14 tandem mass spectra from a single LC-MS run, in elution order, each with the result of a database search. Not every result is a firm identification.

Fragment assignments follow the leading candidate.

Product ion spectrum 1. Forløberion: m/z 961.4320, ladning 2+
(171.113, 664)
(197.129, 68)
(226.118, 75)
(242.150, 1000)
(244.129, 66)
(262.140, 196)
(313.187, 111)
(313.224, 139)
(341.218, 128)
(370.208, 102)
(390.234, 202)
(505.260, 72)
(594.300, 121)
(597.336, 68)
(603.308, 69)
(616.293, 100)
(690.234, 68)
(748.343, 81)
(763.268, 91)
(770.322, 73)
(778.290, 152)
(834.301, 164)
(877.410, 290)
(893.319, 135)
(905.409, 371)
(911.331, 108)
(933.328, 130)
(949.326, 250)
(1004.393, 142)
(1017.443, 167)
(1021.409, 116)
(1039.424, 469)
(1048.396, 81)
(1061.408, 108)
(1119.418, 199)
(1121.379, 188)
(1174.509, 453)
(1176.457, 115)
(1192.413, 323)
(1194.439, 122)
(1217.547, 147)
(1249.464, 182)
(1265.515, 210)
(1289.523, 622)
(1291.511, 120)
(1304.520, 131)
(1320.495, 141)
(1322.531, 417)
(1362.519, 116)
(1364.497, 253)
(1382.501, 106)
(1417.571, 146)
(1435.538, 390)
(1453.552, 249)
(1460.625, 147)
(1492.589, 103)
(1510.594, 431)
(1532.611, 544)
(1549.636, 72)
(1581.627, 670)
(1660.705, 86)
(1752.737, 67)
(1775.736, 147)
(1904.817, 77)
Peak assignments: {"y2 +DK": 262.14, "y3 +K": 390.23, "y4 +D": 505.26, "y6 +DQ": 748.34, "y9 +PGD[+21.9819]": 1039.42, "y11 +PE": 1265.52, "y12 +G": 1322.53, "y13 +M": 1453.55, "y14 +G": 1510.59, "y15 +A": 1581.63, "b2 +AV": 171.11, "b3 +A": 242.15, "b4 +V": 341.22, "b13": 1174.51, "b14 +D": 1289.52, "b15 +Q": 1417.57, "b16 +D": 1532.61, "b17 +K": 1660.71, "b18 +D": 1775.74, "y2-H2O": 244.13, "y5-NH3": 616.29, "y9-H2O": 1021.41, "y12-H2O": 1304.52, "y14-H2O": 1492.59, "a4": 313.22}
Match: AVAVAGMGPEPGDDQDKDK + a sodium ion in place of a proton (+21.982 Da) (site open)
Chance of being right: 0.90

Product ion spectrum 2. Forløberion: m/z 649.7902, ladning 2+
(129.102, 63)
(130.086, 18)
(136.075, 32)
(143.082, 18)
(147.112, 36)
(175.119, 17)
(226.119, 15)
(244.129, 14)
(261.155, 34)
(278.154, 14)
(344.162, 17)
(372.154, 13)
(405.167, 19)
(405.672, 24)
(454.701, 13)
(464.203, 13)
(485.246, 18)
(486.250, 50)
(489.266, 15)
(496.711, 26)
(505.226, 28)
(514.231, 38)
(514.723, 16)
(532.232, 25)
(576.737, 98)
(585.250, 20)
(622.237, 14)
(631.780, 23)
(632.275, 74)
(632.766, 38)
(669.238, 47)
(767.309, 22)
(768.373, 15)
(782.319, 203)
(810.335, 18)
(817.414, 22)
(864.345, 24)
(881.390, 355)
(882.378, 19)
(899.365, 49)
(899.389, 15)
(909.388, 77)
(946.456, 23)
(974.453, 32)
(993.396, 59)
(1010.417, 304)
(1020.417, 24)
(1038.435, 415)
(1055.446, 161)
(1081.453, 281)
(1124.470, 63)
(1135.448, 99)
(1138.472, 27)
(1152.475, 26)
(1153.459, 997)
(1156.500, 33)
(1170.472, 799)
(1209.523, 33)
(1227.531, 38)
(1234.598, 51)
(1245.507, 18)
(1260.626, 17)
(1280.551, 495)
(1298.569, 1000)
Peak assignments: none
Match: no reliable match

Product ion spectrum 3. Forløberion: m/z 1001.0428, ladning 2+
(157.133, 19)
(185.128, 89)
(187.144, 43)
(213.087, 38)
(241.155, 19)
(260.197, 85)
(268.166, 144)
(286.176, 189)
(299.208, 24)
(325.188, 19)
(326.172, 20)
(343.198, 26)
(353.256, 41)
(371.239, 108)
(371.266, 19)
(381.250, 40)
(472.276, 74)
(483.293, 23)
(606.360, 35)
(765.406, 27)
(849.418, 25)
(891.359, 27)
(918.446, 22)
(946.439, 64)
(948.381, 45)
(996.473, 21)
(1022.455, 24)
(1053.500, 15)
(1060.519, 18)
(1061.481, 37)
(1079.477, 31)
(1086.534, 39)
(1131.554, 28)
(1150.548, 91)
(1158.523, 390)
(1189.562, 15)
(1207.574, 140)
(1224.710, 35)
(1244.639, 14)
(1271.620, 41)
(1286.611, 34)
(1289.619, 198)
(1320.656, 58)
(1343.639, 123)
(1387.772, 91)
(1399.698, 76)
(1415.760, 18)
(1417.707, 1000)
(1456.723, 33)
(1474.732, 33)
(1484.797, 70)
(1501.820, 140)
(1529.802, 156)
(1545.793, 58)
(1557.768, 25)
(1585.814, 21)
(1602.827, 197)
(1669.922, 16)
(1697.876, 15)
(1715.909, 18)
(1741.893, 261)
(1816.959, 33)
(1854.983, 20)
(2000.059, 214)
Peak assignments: none
Match: no reliable match

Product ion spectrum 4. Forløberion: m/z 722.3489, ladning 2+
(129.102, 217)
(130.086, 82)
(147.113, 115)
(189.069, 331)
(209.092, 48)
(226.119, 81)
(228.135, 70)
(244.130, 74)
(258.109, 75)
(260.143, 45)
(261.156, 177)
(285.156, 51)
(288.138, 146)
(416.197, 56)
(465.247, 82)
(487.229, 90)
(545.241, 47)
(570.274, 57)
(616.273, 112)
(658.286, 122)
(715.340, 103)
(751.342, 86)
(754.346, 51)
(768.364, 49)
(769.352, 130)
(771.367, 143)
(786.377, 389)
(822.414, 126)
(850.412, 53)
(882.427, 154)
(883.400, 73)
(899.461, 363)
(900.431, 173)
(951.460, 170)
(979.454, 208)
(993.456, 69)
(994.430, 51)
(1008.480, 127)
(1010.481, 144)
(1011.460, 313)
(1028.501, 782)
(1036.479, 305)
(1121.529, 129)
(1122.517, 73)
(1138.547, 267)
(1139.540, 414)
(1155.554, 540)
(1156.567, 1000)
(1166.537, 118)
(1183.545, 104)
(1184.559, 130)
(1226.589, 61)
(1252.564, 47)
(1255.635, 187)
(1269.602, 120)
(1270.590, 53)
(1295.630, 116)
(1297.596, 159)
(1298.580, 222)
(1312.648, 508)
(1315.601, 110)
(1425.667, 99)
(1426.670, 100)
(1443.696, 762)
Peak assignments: none
Match: no reliable match

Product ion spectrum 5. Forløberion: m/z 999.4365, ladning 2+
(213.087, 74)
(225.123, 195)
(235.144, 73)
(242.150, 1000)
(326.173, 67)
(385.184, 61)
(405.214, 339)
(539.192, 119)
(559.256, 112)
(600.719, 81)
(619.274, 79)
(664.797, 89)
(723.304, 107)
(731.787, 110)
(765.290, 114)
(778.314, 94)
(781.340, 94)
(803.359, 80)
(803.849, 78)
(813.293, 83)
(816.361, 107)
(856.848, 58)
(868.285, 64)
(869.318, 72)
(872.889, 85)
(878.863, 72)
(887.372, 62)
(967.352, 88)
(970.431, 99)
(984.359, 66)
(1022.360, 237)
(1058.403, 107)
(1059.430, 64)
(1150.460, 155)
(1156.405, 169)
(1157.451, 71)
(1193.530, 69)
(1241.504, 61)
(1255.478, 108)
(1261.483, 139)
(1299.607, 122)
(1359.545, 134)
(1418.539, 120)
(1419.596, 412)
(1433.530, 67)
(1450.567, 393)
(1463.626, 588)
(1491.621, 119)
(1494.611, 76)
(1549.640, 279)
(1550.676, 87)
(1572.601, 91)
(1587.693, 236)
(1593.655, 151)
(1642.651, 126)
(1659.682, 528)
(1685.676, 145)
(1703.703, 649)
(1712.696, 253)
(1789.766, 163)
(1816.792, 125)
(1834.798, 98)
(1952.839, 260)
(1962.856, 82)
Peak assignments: none
Match: unassigned

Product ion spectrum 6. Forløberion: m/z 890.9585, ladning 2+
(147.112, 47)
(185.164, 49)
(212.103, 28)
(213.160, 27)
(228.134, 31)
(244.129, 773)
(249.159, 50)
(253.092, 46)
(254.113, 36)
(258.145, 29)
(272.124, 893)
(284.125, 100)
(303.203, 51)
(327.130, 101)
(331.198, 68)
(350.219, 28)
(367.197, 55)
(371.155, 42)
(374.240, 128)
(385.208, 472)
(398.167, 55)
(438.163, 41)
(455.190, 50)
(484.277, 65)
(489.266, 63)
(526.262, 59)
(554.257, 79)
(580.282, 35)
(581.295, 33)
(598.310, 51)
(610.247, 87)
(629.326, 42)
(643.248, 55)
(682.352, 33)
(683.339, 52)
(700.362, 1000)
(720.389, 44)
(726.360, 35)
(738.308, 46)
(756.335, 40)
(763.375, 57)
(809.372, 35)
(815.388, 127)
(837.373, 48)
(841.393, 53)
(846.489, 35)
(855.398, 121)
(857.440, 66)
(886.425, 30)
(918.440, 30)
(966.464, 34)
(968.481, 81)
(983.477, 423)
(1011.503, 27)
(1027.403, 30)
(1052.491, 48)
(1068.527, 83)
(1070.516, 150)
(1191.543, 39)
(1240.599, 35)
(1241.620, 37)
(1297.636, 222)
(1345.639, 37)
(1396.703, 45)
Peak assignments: {"y1 +K": 147.11, "y3 +GV": 303.20, "y4 +A": 374.24, "y5 +D": 489.27, "y7 +PN": 700.36, "y8 +D": 815.39, "y9 +A": 886.43, "y10 +P": 983.48, "y11 +S": 1070.52, "y14 +GGL": 1297.64, "y15 +V": 1396.70, "b2 +[+57.0215]-DV": 272.12, "b3 +L": 385.21, "b4 +V": 484.28, "y7-H2O": 682.35, "y7-NH3": 683.34, "y11-H2O": 1052.49, "b2-H2O": 254.11, "b3-H2O": 367.20, "a2": 244.13, "internal VL-CO": 185.16, "internal PN": 212.10, "internal VL": 213.16, "internal GGL": 228.13, "internal GLS": 258.15, "internal PAD": 284.13, "internal DPN": 327.13, "internal SPAD": 371.16, "internal ADPN": 398.17, "internal PNDAG": 455.19, "internal PNDAGV": 554.26, "internal PADPND": 610.25}
Match: [+57.0215]-DVLVGGLSPADPNDAGVK
Chance of being right: 0.65
Other contenders: D[+57.0215]VLVGGLSPADPNDAGVK (0.05)
These differ only in where the modification sits.

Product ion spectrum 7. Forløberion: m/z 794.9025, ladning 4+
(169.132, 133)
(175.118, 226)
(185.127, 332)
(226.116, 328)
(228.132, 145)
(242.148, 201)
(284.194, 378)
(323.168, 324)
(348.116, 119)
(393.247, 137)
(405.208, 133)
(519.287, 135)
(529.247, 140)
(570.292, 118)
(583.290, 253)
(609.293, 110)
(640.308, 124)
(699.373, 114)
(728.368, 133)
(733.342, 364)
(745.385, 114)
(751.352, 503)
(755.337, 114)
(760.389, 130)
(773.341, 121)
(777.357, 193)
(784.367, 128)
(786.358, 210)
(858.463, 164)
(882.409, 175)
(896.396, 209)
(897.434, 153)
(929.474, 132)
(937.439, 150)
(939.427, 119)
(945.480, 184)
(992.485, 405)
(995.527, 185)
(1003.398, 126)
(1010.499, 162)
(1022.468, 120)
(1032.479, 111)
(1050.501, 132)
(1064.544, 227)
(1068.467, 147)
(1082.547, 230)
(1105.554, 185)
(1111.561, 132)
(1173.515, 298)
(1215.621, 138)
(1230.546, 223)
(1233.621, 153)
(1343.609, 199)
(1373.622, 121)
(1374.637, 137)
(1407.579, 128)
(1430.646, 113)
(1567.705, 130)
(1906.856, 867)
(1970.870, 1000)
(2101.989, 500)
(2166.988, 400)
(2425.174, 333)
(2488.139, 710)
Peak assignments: {"y1 +R": 175.12, "y5": 640.31, "y6 +D": 755.34, "y16": 1970.87, "y18 +PV": 2166.99, "b2 +LA": 185.13, "b3 +V": 284.19, "y10-CH4SO": 1230.55, "y12-CH4SO": 1430.65, "y13-CH4SO": 1567.71, "y21-CH4SO": 2425.17}
Match: LAVIQYPPQPVPELHSIYQTM[+15.9949]DAEH[+57.0215]AR
Chance of being right: 0.30

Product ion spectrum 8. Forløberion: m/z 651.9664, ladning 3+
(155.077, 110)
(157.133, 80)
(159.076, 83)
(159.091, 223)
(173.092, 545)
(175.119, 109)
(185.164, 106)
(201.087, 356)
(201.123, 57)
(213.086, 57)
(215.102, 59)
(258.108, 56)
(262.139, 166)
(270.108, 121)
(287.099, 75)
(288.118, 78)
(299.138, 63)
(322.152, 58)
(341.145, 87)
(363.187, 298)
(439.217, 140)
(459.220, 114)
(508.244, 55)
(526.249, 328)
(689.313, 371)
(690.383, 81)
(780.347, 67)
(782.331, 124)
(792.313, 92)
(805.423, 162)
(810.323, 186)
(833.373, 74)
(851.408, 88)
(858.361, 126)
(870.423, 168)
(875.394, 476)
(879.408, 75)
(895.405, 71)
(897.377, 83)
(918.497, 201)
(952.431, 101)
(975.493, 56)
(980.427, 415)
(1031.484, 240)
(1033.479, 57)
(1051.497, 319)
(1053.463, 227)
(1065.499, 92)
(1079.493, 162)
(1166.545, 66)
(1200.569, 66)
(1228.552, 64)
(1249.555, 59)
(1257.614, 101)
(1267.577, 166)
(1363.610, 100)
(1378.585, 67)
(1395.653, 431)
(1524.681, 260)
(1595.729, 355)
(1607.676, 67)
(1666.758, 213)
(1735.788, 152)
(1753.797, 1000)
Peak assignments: none
Match: no peptide assigned

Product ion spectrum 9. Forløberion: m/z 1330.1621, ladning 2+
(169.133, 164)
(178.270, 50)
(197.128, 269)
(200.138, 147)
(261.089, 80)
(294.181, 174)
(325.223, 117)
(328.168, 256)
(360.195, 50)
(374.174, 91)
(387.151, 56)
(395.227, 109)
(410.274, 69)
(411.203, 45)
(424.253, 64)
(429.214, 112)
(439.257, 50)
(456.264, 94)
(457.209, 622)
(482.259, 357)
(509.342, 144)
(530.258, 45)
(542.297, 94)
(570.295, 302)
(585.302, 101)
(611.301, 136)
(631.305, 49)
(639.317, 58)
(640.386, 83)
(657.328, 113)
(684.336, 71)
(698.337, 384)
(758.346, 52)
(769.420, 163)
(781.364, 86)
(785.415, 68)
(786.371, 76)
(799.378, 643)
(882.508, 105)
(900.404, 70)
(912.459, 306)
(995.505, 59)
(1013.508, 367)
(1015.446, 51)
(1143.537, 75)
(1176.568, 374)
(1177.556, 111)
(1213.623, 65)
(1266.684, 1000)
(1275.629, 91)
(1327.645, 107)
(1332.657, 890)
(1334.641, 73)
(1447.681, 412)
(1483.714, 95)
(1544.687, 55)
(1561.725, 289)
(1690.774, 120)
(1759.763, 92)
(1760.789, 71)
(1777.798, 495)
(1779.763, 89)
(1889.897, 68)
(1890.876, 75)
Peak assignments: {"y2 +FK": 294.18, "y3 +T": 395.23, "y4 +S": 482.26, "y5 +E": 611.30, "y6 +S": 698.34, "y7 +T": 799.38, "y8 +L": 912.46, "y9 +T": 1013.51, "y10 +Y": 1176.57, "y11 +V": 1275.63, "y12 +G": 1332.66, "y13 +N[+0.9840]": 1447.68, "y14 +N": 1561.73, "y14++": 781.36, "y15 +E": 1690.77, "y16 +S": 1777.80, "y17 +L": 1890.88, "b4": 410.27, "b5 +V": 509.34, "b6 +M": 640.39, "b7 +E": 769.42, "b8 +L": 882.51, "b12": 1327.65, "b14 +GV": 1483.71, "y9-H2O": 995.51, "y14-NH3": 1544.69, "y16-H2O": 1759.76, "y16-NH3": 1760.79, "internal PV-CO": 169.13, "internal PV": 197.13, "internal AK": 200.14, "internal ME": 261.09, "internal KPV": 325.22, "internal PVM": 328.17, "internal MEL": 374.17, "internal KPVM": 456.26, "internal PVME": 457.21, "internal PVMEL": 570.30, "internal PVMELS": 657.33}
Match: LAKPVMELSENN[+0.9840]GVYTLTSESTFK
Chance of being right: 0.98

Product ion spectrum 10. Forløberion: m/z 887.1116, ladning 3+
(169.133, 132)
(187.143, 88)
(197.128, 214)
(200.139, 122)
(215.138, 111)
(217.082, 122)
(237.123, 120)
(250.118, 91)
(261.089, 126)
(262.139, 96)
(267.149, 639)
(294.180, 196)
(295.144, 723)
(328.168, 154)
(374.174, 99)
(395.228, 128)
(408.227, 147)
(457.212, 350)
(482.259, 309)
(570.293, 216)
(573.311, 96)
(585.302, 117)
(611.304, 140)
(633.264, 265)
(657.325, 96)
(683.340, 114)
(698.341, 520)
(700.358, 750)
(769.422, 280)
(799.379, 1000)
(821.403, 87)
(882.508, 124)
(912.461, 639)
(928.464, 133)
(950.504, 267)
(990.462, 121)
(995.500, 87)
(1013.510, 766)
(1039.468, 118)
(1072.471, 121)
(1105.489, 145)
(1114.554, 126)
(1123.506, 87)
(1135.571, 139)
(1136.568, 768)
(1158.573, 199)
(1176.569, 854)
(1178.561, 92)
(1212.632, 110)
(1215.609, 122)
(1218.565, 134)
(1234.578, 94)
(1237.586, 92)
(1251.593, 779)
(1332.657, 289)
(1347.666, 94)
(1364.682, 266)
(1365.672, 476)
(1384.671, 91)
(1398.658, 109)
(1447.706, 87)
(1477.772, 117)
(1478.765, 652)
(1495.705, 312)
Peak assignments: {"y2 +FK": 294.18, "y3 +T": 395.23, "y4 +S": 482.26, "y5 +E": 611.30, "y6 +S": 698.34, "y7 +T": 799.38, "y8 +L": 912.46, "y9 +T": 1013.51, "y10 +Y": 1176.57, "y12 +GV": 1332.66, "y13 +N[+0.9840]": 1447.71, "b7": 769.42, "b8 +L": 882.51, "b11 +SEN": 1212.63, "b13 +N[+0.9840]G": 1384.67, "y9-H2O": 995.50, "y10-H2O": 1158.57, "b4-NH3++": 197.13, "internal PVM": 328.17, "internal MEL": 374.17, "internal PVME": 457.21, "internal PVMEL": 570.29, "internal PVMELS": 657.33}
Match: LAKPVMELSENN[+0.9840]GVYTLTSESTFK
Chance of being right: 0.95

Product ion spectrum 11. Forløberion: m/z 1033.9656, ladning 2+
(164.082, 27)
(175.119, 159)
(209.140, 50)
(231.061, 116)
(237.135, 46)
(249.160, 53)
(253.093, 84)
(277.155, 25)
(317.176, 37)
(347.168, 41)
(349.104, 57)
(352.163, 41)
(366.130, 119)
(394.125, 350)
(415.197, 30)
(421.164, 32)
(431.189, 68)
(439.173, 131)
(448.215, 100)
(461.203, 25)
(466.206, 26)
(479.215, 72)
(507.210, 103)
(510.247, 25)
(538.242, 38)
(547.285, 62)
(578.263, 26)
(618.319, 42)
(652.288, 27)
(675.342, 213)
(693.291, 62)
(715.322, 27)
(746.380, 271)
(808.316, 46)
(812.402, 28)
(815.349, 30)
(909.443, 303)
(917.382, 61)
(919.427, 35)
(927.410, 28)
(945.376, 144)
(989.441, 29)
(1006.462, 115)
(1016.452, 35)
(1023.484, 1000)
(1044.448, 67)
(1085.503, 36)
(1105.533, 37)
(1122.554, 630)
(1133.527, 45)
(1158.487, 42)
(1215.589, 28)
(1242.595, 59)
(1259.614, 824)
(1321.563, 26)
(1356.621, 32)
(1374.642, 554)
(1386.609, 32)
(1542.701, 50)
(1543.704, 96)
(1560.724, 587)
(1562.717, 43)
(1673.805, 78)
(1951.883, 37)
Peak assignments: {"y1 +R": 175.12, "y3 +GD": 347.17, "y4 +T": 448.22, "y5 +V": 547.29, "y6 +A": 618.32, "y7 +G": 675.34, "y8 +A": 746.38, "y9 +Y": 909.44, "y10 +N": 1023.48, "y11 +V": 1122.55, "y12 +H": 1259.61, "y13 +D": 1374.64, "y14 +W": 1560.72, "y15 +I": 1673.81, "y17 +DY": 1951.88, "b2 +N[+0.9840]D": 231.06, "b3 +Y": 394.13, "b4 +I": 507.21, "b5 +W": 693.29, "b6 +D": 808.32, "b7 +H": 945.38, "b8 +V": 1044.45, "b9 +N": 1158.49, "y4-NH3": 431.19, "y10-NH3": 1006.46, "y11-NH3": 1105.53, "y12-NH3": 1242.60, "y13-H2O": 1356.62, "y14-H2O": 1542.70, "y14-NH3": 1543.70, "a3": 366.13, "a4": 479.22, "a7": 917.38, "a8": 1016.45, "internal HV-CO": 209.14, "internal HV": 237.14, "internal YI-CO": 249.16, "internal DH": 253.09, "internal YI": 277.16, "internal DHV": 352.16, "internal IWD": 415.20, "internal WDH": 439.17, "internal DHVN": 466.21, "internal WDHV": 538.24, "internal DYIW": 578.26}
Match: N[+0.9840]DYIWDHVNYAGAVTGDR
Chance of being right: 0.98

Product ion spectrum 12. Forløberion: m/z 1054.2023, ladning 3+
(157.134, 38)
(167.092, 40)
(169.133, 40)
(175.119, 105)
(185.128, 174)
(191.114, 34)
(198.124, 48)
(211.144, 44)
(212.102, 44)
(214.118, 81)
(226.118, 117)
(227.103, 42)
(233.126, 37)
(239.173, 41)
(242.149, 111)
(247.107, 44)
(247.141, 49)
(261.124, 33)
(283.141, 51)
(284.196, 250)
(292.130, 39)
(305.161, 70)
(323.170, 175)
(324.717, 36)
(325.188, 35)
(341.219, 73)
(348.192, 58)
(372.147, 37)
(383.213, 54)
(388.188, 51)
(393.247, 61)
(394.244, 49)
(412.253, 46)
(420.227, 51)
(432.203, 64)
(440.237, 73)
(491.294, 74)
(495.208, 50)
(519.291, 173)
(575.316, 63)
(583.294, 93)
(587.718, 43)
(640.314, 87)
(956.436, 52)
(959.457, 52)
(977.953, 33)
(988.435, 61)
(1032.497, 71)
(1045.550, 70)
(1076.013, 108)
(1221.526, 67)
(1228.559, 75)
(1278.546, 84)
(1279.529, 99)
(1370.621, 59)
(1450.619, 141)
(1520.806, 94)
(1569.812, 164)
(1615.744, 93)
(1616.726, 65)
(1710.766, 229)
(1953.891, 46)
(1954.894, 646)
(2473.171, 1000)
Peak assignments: {"y1 +R": 175.12, "y3 +H[+57.0215]A": 440.24, "y5 +AE": 640.31, "y10": 1278.55, "y16": 1954.89, "y16++": 977.95, "y18++ +PV": 1076.01, "y21 +PPQ": 2473.17, "b2 +LA": 185.13, "b3 +V": 284.20, "a2": 157.13, "internal PQ-CO": 198.12, "internal PQ": 226.12, "internal PE": 227.10, "internal YP-CO": 233.13, "internal IQ": 242.15, "internal YP": 261.12, "internal QY": 292.13, "internal PPQ": 323.17, "internal QPV": 325.19, "internal VIQ": 341.22, "internal AVIQ": 412.25, "internal PPQPV": 519.29}
Match: LAVIQYPPQPVPELHSIYQTMDAEH[+57.0215]AR
Chance of being right: 0.15
Other contenders: LAVIQYPPQPVPELH[+57.0215]SIYQTMDAEHAR (0.15)
These differ only in where the modification sits.

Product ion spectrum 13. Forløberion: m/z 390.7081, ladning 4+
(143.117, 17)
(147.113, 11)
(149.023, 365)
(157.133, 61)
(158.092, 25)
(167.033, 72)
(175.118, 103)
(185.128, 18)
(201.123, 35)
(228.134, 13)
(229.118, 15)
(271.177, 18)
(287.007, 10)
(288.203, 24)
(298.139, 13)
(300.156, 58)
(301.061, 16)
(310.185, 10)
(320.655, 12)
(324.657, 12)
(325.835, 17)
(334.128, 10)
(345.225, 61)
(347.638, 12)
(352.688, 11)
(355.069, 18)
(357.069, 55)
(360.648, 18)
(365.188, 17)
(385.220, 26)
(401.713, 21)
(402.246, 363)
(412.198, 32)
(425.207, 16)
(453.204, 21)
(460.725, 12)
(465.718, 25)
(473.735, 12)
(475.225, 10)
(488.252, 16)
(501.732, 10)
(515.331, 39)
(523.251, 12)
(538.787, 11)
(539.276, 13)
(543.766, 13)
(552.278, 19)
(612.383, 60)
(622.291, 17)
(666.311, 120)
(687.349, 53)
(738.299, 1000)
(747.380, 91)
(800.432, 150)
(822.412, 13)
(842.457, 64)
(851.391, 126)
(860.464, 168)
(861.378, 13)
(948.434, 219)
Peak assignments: {"y1 +R": 175.12, "y2 +I": 288.20, "y3 +G": 345.23, "y4 +G": 402.25, "y5 +L": 515.33, "y6 +P": 612.38, "y9++ +D[+37.9469]LP": 488.25, "b2 +AL": 185.13, "b3 +D": 300.16, "b7": 738.30, "b9 +LP": 948.43, "y1-NH3": 158.09, "y2-NH3": 271.18, "y4-NH3": 385.22, "a2": 157.13, "internal LD-CO": 201.12, "internal LGG": 228.13, "internal LD": 229.12}
Match: ALDLATDLPPLGGIR and a calcium ion in place of two protons (+37.947 Da), position not fixed by the fragments
Chance of being right: 0.90

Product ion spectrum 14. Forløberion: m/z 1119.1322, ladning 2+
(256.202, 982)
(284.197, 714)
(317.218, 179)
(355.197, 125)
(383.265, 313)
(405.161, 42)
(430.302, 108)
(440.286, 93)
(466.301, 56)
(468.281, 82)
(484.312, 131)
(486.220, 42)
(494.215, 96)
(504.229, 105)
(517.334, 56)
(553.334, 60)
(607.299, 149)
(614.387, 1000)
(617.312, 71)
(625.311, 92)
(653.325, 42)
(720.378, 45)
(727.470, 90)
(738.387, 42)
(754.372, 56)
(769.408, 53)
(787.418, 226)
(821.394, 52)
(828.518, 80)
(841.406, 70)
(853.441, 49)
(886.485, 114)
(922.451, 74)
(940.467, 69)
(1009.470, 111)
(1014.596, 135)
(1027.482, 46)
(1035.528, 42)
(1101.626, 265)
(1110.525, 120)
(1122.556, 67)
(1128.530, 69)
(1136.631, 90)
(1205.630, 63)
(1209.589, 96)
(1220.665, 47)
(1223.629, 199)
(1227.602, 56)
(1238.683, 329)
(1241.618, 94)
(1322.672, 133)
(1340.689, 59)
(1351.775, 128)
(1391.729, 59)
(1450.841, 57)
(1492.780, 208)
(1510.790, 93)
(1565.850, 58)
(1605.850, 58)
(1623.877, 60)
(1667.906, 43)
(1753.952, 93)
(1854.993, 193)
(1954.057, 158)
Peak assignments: {"y3 +GIK": 317.22, "y4 +I": 430.30, "y5 +S": 517.33, "y6 +P": 614.39, "y7 +I": 727.47, "y8 +T": 828.52, "y9 +W": 1014.60, "y10 +S": 1101.63, "y11 +H": 1238.68, "y12 +I": 1351.78, "y13 +V": 1450.84, "y16 +STD": 1753.95, "y17 +T": 1854.99, "y18 +V": 1954.06, "b2 +[+57.0215]-IL": 284.20, "b3 +V": 383.27, "b4 +T": 484.31, "b7 +STD": 787.42, "b8 +V": 886.49, "b10 +IH": 1136.63, "b13 +SWT": 1510.79, "b14 +I": 1623.88, "b4-H2O": 466.30, "b5-H2O": 553.33, "b7-H2O": 769.41, "b12-H2O": 1391.73, "b13-H2O": 1492.78, "b14-H2O": 1605.85, "a2": 256.20, "internal PSIG": 355.20, "internal TSTD": 405.16, "internal PSIGI": 468.28}
Match: [+57.0215]-ILVTSTDVIHSWTIPSIGIK
Chance of being right: 0.60

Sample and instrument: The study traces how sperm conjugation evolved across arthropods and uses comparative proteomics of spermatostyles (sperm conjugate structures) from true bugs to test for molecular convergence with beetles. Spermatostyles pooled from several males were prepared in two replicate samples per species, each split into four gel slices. Sample conditions: organism: Cuerna striata; material: spermatostyles (pooled from several males); extract: SDS-PAGE gel slice, in-gel tryptic digest; fraction: gel slice 4. Proteolysis was carried out with trypsin. Run on Orbitrap Fusion Lumos.